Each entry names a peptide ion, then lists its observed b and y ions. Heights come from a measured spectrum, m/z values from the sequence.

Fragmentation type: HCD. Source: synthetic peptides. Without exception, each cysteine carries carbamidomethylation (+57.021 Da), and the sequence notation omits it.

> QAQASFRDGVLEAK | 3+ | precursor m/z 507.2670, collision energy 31
-----
147.11   53 (y1)
200.10   28 (b2)
218.15   93 (y2)
347.19   9 (y3)
395.20   3 (b7²⁺)
444.25   9 (y8²⁺)
460.28   18 (y4)
517.79   35 (y9²⁺)
561.30   91 (y10²⁺)
596.82   100 (y11²⁺)
616.37   8 (y6)
660.85   47 (y12²⁺)
687.34   8 (b13²⁺)
696.37   21 (y13²⁺)
731.39   7 (y7)
-----

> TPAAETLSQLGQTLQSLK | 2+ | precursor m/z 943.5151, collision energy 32
-----
147.11   14 (y1)
199.11   35 (b2)
260.20   9 (y2)
270.14   58 (b3)
341.18   47 (b4)
347.23   34 (y3)
470.22   55 (b5)
475.29   29 (y4)
571.27   27 (b6)
588.37   25 (y5)
658.38   1 (y12²⁺)
684.36   17 (b7)
689.42   30 (y6)
771.39   6 (b8)
817.48   13 (y7)
874.50   91 (y8)
892.99   7 (y17²⁺)
899.45   10 (b9)
987.58   51 (y9)
1012.53   11 (b10)
1069.55   3 (b11)
1115.64   26 (y10)
1197.61   3 (b12)
1202.67   100 (y11)
1315.76   41 (y12)
1411.74   1 (b14)
1416.81   50 (y13)
1539.80   1 (b15)
1545.85   28 (y14)
1616.89   18 (y15)
1687.92   14 (y16)
-----

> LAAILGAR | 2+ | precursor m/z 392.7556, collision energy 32
-----
175.12   44 (y1)
185.13   72 (b2)
256.17   33 (b3)
303.18   33 (y3)
416.26   77 (y4)
529.35   36 (y5)
600.38   100 (y6)
671.42   54 (y7)
-----

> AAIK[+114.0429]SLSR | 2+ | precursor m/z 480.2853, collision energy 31
-----
143.08   14 (b2)
175.12   8 (y1)
256.17   4 (b3)
262.15   15 (y2)
352.71   13 (y5²⁺)
375.24   10 (y3)
409.25   56 (y6²⁺)
444.77   10 (y7²⁺)
462.27   92 (y4)
498.30   4 (b4)
704.40   100 (y5)
817.49   41 (y6)
888.53   4 (y7)
-----

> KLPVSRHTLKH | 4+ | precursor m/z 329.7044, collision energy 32
-----
156.08   100 (y1)
242.19   2 (b2)
284.17   7 (y2)
358.88   6 (y9³⁺)
397.26   4 (y3)
439.75   7 (y7²⁺)
460.28   2 (b8²⁺)
489.29   8 (y8²⁺)
498.30   2 (y4)
537.81   2 (y9²⁺)
791.46   4 (y6)
919.55   10 (b8)
-----

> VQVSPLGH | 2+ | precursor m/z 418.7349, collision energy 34
-----
156.08   69 (y1)
212.12   11 (y4²⁺)
213.10   95 (y2)
228.13   69 (b2)
255.64   7 (y5²⁺)
326.18   19 (y3)
327.20   4 (b3)
423.24   100 (y4)
510.27   55 (y5)
609.34   26 (y6)
-----

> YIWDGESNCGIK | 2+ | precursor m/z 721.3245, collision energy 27
-----
147.11   7 (y1)
277.15   42 (b2)
317.22   4 (y3)
463.23   6 (b3)
477.25   5 (y4)
578.26   7 (b4)
583.25   42 (y10²⁺)
591.29   6 (y5)
639.79   4 (y11²⁺)
678.32   22 (y6)
764.33   1 (b6)
807.37   7 (y7)
864.39   50 (y8)
979.41   55 (y9)
1165.49   100 (y10)
1278.58   2 (y11)
-----